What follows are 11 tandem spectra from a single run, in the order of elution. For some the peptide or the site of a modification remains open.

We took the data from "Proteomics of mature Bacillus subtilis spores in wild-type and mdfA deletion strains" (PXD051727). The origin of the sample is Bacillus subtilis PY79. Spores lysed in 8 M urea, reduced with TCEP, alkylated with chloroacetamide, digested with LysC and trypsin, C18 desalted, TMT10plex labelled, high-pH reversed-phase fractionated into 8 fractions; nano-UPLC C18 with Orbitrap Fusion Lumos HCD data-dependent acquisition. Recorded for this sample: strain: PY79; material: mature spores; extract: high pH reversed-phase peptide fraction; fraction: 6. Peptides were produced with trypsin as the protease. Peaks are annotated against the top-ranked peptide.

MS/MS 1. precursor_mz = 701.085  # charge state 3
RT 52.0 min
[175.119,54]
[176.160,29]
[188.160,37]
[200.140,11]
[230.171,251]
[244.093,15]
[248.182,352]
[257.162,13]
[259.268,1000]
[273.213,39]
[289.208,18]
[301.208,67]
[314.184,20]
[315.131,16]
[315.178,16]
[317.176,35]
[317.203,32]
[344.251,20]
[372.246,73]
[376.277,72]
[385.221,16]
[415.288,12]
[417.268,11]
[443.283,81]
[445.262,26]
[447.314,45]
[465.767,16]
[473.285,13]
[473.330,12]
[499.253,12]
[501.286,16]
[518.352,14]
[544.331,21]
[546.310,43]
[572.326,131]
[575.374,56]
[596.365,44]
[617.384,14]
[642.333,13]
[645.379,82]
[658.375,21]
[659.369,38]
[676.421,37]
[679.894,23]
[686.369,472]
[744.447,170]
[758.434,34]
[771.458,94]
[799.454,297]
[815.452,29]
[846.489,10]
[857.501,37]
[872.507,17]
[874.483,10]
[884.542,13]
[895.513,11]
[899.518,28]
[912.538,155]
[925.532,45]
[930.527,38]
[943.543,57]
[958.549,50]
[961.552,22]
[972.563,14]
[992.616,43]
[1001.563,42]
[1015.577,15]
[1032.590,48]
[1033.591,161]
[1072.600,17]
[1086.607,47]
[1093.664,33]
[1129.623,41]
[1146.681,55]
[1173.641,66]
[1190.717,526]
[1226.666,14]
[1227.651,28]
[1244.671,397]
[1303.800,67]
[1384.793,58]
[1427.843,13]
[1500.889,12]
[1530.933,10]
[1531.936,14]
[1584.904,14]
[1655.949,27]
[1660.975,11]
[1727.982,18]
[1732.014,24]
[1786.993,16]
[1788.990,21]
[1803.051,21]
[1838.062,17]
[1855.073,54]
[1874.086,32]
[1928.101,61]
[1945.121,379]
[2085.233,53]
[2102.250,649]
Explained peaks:
y1 +K[TMT6plex] 376.277
y2 +A 447.314
y3 +A 518.352
y4 +G 575.374
y5 +T 676.421
y8 +PTS 961.552
b1 +[TMT6plex]-A 301.208
y7-18 846.489
y8-18 943.543
a1 273.213
cleaved tag 230.171
Candidate: [TMT6plex]-ARAAAENIIPTSTGAAK[TMT6plex] at M+1, probability 75%

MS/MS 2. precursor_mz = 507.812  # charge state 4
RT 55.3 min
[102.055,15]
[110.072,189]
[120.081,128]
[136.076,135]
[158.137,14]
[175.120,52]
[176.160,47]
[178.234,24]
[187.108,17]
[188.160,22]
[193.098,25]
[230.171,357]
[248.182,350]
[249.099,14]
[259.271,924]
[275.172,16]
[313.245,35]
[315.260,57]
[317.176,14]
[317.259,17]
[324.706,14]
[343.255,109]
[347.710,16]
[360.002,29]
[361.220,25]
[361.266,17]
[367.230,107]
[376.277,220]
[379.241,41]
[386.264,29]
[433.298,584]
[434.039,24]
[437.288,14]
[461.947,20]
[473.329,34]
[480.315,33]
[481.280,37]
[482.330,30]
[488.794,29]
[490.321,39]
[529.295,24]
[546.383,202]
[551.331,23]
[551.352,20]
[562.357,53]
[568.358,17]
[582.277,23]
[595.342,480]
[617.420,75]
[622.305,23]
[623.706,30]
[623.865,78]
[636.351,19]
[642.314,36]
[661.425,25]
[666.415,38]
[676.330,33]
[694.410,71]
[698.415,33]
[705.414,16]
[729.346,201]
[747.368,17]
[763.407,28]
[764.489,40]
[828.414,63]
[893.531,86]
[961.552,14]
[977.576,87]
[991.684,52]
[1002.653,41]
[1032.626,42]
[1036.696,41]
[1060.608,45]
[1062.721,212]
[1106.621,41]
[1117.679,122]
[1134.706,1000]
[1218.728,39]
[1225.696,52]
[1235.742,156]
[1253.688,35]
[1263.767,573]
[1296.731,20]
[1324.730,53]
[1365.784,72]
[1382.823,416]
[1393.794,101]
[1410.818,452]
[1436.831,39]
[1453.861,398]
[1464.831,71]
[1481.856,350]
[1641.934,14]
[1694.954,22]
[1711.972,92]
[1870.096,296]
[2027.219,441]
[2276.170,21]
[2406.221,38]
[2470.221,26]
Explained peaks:
y1 +K[TMT6plex] 376.277
y2 +G 433.298
y3 +I 546.383
y4 +A 617.420
y5 +F 764.489
y6 +E 893.531
b5 1134.706
b7 +EF 1410.818
b8 +A 1481.856
b10^3+ +IG 551.331
b2-17 482.330
b4-17 1002.653
b5-17 1117.679
b6-17^2+ 623.865
b7-17 1393.794
b8-17 1464.831
a7 1382.823
a8 1453.861
precursor 2027.219
Imm-E 102.055
Imm-F 120.081
Imm-Y 136.076
cleaved tag 230.171
Candidate: [TMT6plex]-RLYK[TMT6plex]DEFAIGK[TMT6plex] at M+1, probability 98%
Theoretical neutral mass: 2026.2184 Da
Bond coverage: 6 of 10
Species: Bacillus subtilis
Order not shown by the fragments: R1-D5

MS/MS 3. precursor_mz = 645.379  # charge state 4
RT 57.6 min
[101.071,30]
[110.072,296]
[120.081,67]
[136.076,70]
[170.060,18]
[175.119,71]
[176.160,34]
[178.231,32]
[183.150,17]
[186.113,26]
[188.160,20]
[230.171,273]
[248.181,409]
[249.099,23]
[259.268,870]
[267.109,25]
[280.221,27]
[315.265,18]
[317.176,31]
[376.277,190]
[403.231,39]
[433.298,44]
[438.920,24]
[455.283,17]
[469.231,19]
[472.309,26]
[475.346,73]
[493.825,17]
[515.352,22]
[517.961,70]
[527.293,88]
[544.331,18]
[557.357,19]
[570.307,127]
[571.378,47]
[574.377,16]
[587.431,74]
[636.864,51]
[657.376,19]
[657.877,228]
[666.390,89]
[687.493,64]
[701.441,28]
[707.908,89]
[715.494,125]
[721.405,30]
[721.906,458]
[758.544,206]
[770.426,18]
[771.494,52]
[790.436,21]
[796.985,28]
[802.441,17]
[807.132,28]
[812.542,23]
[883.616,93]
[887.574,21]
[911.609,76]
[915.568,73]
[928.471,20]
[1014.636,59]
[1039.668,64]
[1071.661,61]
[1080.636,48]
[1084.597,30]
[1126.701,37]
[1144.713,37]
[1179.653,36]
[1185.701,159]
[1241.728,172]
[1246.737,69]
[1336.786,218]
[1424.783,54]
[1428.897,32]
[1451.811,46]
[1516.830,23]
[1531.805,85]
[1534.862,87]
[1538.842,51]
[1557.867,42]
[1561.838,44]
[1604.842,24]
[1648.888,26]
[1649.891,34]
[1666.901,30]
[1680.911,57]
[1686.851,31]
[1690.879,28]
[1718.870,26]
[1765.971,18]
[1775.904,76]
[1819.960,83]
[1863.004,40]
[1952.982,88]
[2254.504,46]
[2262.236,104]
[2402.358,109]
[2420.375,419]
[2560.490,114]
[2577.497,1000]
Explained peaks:
y1 +R 175.119
y4 +ILK[TMT6plex] 758.544
y9 1336.786
y10 +N[Deamidated] 1451.811
y11 +S 1538.842
y12 +Q 1666.901
y13 +V 1765.971
b1 +[TMT6plex]-K[TMT6plex] 587.431
b2 +Q 715.494
b3 +P 812.542
b4 +V 911.609
b5 +Q 1039.668
b6 +S 1126.701
b7 +N[Deamidated] 1241.728
b10 +TTN 1557.867
b12 +FD 1819.960
y2-17 515.352
y12-18 1648.888
b10-18^2+ 770.426
a2 687.493
a4 883.616
precursor 2577.497
Imm-Q 101.071
Imm-F 120.081
cleaved tag 230.171
y12-18 M+1 1649.891
Candidate: [TMT6plex]-K[TMT6plex]QPVQSN[Deamidated]TTNFDILK[TMT6plex]R at M+1, probability 85%
Theoretical neutral mass: 2576.4895 Da
Bond coverage: 10 of 15
Species: Bacillus subtilis
Order not shown by the fragments: T8-N10, F11-D12, I13-K15

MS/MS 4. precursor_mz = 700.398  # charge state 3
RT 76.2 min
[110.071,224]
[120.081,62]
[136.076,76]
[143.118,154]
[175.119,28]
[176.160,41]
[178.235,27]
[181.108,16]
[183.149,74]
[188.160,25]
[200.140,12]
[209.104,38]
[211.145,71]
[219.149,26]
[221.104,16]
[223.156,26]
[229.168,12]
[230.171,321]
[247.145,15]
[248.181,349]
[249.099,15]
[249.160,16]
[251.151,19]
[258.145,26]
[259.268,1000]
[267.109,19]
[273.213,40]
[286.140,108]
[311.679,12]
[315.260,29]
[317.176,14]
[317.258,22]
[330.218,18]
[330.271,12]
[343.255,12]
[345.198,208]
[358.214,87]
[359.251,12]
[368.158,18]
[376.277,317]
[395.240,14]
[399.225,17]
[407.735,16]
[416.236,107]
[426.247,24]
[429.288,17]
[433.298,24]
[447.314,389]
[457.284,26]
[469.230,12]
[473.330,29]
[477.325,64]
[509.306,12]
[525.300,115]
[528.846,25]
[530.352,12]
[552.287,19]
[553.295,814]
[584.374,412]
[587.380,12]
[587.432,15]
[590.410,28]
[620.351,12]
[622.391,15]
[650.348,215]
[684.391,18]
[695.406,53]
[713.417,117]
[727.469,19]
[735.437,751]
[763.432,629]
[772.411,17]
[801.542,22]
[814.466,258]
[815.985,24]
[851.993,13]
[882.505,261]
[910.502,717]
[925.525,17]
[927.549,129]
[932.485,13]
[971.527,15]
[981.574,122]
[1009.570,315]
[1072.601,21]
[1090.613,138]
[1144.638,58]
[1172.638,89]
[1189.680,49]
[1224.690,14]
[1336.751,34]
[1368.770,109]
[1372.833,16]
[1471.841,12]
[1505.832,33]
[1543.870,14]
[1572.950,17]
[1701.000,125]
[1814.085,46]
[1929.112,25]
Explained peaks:
y1 +K[TMT6plex] 376.277
y2 +A 447.314
y3 +H 584.374
y4 +E 713.417
y5 +T 814.466
y5^2+ 407.735
y6 +L 927.549
y7 +Y 1090.613
y8 +V 1189.680
y9 +F 1336.751
b1 +[TMT6plex]-N[Deamidated] 345.198
b2 +A 416.236
b3 +H 553.295
b4 +P 650.348
b5 +L 763.432
b6 +F 910.502
b7 +V 1009.570
b8 +Y 1172.638
y1-17 359.251
y4-18 695.406
y5-17^2+ 399.225
y7-18 1072.601
a3 525.300
a5 735.437
a6 882.505
a7 981.574
a8 1144.638
AH-28 internal 181.108
PL-28 internal 183.149
AH internal 209.104
PL internal 211.145
FV-28 internal 219.149
FV internal 247.145
EH-18 internal 249.099
EH internal 267.109
PLF internal 358.214
TEH internal 368.158
PLFV internal 457.284
PLFVY internal 620.351
Imm-H 110.071
Imm-F 120.081
Imm-Y 136.076
cleaved tag 230.171
Candidate: [TMT6plex]-N[Deamidated]AHPLFVYLTEHAK[TMT6plex], probability 99%
Theoretical neutral mass: 2098.1617 Da
Bond coverage: 13 of 13
Species: Bacillus subtilis
Order not shown by the fragments: none

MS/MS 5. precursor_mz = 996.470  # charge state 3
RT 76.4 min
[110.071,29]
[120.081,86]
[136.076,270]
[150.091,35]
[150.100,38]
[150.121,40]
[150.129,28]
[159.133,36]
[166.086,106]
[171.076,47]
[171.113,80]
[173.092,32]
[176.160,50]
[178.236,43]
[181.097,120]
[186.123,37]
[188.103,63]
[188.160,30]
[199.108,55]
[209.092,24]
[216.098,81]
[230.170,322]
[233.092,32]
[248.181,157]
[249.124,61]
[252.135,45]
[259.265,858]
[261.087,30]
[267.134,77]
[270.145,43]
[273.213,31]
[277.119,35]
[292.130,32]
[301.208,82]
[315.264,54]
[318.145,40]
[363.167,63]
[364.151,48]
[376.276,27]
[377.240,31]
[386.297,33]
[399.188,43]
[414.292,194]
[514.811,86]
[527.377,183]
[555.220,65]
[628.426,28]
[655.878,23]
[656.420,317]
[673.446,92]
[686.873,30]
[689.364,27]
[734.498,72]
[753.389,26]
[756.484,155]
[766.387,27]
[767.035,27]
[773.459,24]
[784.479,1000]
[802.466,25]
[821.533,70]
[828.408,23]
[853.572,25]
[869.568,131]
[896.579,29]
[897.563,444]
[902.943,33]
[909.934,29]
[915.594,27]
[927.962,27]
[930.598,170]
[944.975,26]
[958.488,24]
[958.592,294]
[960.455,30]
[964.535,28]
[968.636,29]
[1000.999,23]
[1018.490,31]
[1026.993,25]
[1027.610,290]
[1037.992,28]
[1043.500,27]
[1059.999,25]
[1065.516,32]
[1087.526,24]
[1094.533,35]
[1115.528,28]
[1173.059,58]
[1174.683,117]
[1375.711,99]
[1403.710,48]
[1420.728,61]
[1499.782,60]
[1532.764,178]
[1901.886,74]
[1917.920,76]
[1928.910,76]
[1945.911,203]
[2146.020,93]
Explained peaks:
y1 +F 166.086
y2 +T 267.134
b1 +[TMT6plex]-F 377.240
b2 +K[TMT6plex] 734.498
b3 +S 821.533
b4 +H 958.592
b8 1499.782
b16^2+ 1173.059
y2-18 249.124
y3-18 363.167
y3-17 364.151
a4 930.598
Imm-H 110.071
Imm-F 120.081
Imm-Y 136.076
cleaved tag 230.170
Candidate: [TMT6plex]-FK[TMT6plex]SHCFYQPTAETCENVYNTF, probability 90%
Theoretical neutral mass: 2986.4035 Da
Bond coverage: 8 of 20
Species: Bacillus subtilis
Order not shown by the fragments: C5-Q8, P9-N16, V17-N19

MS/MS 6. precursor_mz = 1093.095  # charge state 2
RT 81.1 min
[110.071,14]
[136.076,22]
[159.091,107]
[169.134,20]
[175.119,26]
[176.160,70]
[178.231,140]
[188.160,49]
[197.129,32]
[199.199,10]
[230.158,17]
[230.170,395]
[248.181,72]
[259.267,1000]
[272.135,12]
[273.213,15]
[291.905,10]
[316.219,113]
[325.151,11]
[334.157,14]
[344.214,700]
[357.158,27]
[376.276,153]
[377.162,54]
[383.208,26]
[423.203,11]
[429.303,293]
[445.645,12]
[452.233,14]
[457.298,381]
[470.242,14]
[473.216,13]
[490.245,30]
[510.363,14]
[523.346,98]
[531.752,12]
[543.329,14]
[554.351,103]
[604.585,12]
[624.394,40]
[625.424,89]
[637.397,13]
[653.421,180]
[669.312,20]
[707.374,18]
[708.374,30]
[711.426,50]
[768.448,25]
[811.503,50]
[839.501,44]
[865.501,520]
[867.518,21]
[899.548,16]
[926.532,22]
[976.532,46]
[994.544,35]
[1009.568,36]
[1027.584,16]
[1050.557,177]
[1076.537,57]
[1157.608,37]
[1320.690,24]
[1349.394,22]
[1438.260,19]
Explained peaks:
y1 +K[TMT6plex] 376.276
y2 +F 523.346
y3 +T 624.394
y4 +S 711.426
y5 +G 768.448
y6 +P 865.501
y7 +E 994.544
y8 +Y 1157.608
b1 +[TMT6plex]-N 344.214
b2 +L 457.298
b3 +P 554.351
b4 +V 653.421
b5 +W 839.501
b6 +S 926.532
b7 +T 1027.584
y7-18 976.532
b7-18 1009.568
a1 316.219
a2 429.303
a4 625.424
a5 811.503
PV-28 internal 169.134
PV internal 197.129
PVW internal 383.208
PVWS internal 470.242
Imm-Y 136.076
Imm-W 159.091
cleaved tag 230.170
Candidate: [TMT6plex]-NLPVWSTYEPGSTFK[TMT6plex] at M+1, probability 99%
Theoretical neutral mass: 2183.1669 Da
Bond coverage: 14 of 14
Species: Bacillus subtilis
Order not shown by the fragments: none

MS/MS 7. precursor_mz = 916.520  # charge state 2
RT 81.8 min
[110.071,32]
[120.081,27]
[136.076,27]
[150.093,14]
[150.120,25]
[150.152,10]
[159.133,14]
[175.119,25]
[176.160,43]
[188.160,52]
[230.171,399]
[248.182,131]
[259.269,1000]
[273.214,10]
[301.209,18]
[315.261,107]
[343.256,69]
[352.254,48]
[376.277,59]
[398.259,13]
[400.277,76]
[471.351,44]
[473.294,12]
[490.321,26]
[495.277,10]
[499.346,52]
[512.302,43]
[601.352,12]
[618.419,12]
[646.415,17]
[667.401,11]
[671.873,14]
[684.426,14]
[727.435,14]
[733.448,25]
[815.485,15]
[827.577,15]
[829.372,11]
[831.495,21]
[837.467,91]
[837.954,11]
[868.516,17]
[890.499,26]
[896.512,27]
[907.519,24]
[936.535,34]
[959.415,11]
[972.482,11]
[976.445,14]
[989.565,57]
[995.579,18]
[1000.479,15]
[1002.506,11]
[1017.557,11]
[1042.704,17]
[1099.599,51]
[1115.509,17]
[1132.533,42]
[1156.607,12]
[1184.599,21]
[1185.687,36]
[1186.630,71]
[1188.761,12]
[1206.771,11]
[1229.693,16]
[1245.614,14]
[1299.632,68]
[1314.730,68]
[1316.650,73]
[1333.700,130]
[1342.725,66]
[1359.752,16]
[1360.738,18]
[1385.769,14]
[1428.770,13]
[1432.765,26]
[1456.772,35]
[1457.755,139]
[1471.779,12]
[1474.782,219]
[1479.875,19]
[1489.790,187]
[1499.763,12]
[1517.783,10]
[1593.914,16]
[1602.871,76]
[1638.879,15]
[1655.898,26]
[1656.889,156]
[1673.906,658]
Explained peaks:
y1 +K[TMT6plex] 376.277
y2 +N 490.321
y5 +PVE[Cation:Na] 837.467
y6 +V 936.535
y7 +Y 1099.599
y8 +S 1186.630
y9 +F 1333.700
y10 +V 1432.765
y11 +G 1489.790
b1 +[TMT6plex]-I 343.256
b2 +G 400.277
b3 +V 499.346
b4 +F 646.415
b5 +S 733.448
b6 +Y 896.512
b7 +V 995.579
b10 +PVE[Cation:Na] 1342.725
b11 +N 1456.772
y2-17 473.294
y11-18 1471.779
a1 315.261
a3 471.351
a4 618.419
a6 868.516
a10 1314.730
a11 1428.770
precursor-18^2+ 907.519
Imm-F 120.081
Imm-Y 136.076
cleaved tag 230.171
Candidate: [TMT6plex]-IGVFSYVPVENK[TMT6plex] plus a sodium ion in place of a proton (+21.982 Da), site not determined, probability 90%
Species: Bacillus subtilis

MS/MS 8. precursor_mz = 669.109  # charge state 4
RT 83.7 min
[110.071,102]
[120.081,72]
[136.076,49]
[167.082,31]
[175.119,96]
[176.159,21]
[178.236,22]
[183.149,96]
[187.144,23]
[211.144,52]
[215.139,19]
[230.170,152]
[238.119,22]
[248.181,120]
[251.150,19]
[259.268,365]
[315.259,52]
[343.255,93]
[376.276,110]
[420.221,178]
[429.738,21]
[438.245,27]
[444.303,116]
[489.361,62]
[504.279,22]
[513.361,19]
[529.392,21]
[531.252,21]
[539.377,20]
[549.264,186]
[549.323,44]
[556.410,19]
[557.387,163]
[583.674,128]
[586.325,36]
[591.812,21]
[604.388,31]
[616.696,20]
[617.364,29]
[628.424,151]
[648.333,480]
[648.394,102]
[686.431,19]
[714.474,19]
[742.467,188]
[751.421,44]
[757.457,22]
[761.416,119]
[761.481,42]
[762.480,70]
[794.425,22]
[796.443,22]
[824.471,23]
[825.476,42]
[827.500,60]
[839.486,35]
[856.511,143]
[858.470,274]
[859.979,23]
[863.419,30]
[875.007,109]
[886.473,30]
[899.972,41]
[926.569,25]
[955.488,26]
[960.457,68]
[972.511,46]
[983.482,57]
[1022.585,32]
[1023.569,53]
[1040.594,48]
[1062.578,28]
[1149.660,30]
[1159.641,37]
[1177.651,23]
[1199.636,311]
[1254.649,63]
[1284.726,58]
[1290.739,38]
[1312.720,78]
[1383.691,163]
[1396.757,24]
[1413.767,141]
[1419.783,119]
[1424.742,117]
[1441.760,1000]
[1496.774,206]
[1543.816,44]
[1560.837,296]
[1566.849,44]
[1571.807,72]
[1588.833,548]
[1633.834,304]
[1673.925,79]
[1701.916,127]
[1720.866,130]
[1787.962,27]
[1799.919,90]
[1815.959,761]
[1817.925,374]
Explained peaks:
y1 +R 175.119
y4 +GST 420.221
y5 +E 549.264
y6 +V 648.333
y7 +I 761.416
y8 +P 858.470
y8^2+ 429.738
y9 +N 972.511
y12 +E[Cation:Na]FI 1383.691
y13 +L 1496.774
y14 +H 1633.834
y15 +S 1720.866
y16 +P 1817.925
b1 +[TMT6plex]-I 343.255
b2 +T 444.303
b3 +L 557.387
b4 +A 628.424
b5 +N 742.467
b6 +N 856.511
b8 +PS 1040.594
b9 +H 1177.651
b10 +L 1290.739
b11 +E[Cation:Na] 1441.760
b12 +F 1588.833
b13 +I 1701.916
b14 +N 1815.959
b20^2+ 1199.636
y5-18 531.252
y9-17 955.488
y16-18 1799.919
b3-18 539.377
b6-17 839.486
b8-18 1022.585
b8-17 1023.569
b9-18 1159.641
b11-17 1424.742
b12-17 1571.807
b14-17^2+ 899.972
a1 315.259
a3 529.392
a5 714.474
a9 1149.660
a11 1413.767
a12 1560.837
a13 1673.925
a14 1787.962
PI-28 internal 183.149
TL-28 internal 187.144
PI internal 211.144
TL internal 215.139
HL internal 251.150
Imm-H 110.071
Imm-F 120.081
cleaved tag 230.170
Candidate: [TMT6plex]-ITLANNPSHLEFINPIVEGSTR, carrying a sodium ion in place of a proton (+21.982 Da) at an undetermined site, probability 90%
Species: Bacillus subtilis

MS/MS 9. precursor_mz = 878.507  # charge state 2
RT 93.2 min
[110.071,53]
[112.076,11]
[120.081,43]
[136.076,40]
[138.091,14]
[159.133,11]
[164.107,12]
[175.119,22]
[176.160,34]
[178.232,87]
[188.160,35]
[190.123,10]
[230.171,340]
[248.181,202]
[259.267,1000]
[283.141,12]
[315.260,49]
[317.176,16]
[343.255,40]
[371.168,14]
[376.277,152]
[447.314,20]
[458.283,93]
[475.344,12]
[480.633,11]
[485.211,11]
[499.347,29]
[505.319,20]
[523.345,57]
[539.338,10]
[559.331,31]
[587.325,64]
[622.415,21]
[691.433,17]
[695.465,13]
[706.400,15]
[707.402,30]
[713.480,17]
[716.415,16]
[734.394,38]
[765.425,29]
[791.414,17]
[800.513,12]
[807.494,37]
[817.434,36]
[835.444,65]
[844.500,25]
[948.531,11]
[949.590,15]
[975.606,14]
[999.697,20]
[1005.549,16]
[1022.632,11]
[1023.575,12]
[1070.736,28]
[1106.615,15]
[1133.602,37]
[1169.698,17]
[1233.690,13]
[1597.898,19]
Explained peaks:
y1 +K[TMT6plex] 376.277
y2 +F 523.345
y3 +V 622.415
y5 +GQ 807.494
b1 +[TMT6plex]-L 343.255
b2 +D 458.283
b3 +E 587.325
b4 +F 734.394
b5 +T 835.444
b6 +I 948.531
b7 +G 1005.549
b8 +Q 1133.602
b5-18 817.434
a1 315.260
a3 559.331
a4 706.400
Imm-F 120.081
cleaved tag 230.171
a4 M+1 707.402
Candidate: [TMT6plex]-LDEFTIGQVFK[TMT6plex] at M+1, probability 99%
Theoretical neutral mass: 1754.0020 Da
Bond coverage: 10 of 10
Species: Bacillus subtilis
Order not shown by the fragments: none

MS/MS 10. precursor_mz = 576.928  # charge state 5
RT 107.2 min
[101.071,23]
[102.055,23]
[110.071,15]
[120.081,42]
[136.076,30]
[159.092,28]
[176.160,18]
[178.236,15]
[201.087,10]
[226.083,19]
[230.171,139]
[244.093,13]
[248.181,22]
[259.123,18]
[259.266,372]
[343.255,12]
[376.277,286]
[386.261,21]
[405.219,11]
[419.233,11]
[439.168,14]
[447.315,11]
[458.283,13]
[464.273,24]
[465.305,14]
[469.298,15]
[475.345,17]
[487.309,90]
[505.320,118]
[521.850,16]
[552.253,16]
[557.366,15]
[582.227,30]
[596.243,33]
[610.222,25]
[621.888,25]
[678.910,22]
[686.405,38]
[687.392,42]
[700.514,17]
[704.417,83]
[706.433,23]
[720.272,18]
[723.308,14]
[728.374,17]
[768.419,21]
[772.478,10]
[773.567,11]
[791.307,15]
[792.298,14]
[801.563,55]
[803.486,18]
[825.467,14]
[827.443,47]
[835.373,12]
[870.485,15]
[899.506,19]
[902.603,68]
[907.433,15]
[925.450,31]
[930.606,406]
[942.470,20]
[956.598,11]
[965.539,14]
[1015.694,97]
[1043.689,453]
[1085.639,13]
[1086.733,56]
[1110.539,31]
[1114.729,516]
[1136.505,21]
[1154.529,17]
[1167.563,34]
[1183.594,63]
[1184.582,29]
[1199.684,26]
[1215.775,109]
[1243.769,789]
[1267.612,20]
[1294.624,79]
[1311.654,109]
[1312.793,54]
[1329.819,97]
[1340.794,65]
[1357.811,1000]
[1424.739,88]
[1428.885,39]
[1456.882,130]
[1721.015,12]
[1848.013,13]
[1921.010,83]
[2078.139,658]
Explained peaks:
y1 +K[TMT6plex] 376.277
y2 +E 505.320
y4 +QA 704.417
y5 +V 803.486
y8 +GWD[Cation:Na] 1183.594
y9 +Q 1311.654
y10 +L 1424.739
b2 +[TMT6plex]-K[TMT6plex]L 700.514
b3 +T 801.563
b4 +E 930.606
b5 +L 1043.689
b6 +A 1114.729
b7 +E 1243.769
b8 +N 1357.811
b9 +V 1456.882
b14 2078.139
y2-18 487.309
y4-18 686.405
y4-17 687.392
y9-17 1294.624
b8-17 1340.794
a3 773.567
a5 1015.694
a6 1086.733
a7 1215.775
a8 1329.819
a9 1428.885
AE internal 201.087
EN-18 internal 226.083
EN internal 244.093
Imm-Q 101.071
Imm-E 102.055
Imm-W 159.092
cleaved tag 230.171
Candidate: [TMT6plex]-K[TMT6plex]LTELAENVLQGWDVQAEK[TMT6plex] and a sodium ion in place of a proton (+21.982 Da), position not fixed by the fragments, probability 90%
Species: Bacillus subtilis

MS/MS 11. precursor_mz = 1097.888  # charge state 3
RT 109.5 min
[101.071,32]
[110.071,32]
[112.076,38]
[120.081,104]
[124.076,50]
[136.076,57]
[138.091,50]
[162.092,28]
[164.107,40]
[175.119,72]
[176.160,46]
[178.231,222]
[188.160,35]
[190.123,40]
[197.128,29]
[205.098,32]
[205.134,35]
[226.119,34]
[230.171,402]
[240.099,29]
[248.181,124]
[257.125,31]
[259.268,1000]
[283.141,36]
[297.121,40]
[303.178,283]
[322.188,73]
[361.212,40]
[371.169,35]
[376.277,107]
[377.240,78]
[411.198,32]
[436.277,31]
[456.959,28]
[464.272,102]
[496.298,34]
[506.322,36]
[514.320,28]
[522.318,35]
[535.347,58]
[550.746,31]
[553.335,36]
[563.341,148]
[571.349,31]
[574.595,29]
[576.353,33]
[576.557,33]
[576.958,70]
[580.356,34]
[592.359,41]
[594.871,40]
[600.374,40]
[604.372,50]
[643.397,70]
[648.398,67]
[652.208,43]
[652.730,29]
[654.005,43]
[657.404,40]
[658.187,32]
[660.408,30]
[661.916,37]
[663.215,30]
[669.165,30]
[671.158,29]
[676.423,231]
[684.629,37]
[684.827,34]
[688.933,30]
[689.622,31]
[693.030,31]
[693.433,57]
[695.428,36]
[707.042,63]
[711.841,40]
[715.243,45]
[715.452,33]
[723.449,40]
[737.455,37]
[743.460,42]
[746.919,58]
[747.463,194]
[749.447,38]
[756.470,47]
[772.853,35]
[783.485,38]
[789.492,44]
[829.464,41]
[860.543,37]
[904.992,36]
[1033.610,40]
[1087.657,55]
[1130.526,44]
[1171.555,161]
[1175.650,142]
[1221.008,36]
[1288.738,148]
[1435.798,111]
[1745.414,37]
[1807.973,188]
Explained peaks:
y1 +R 175.119
y2 +Q 303.178
y4^2+ +FD 283.141
b1 +[TMT6plex]-F 377.240
b2 +S 464.272
b3 +V 563.341
b4 +L 676.423
b5 +A 747.463
b6 +L 860.543
a2 436.277
a3 535.347
Imm-Q 101.071
Imm-F 120.081
Imm-Y 136.076
cleaved tag 230.171
Candidate: [TMT6plex]-FSVLALGDSSYEFFC[Carbamidomethyl]QTGK[TMT6plex]EFDQR at M+2, probability 85%
Theoretical neutral mass: 3288.6167 Da
Bond coverage: 9 of 23
Species: Bacillus subtilis
Order not shown by the fragments: G7-E20, F21-D22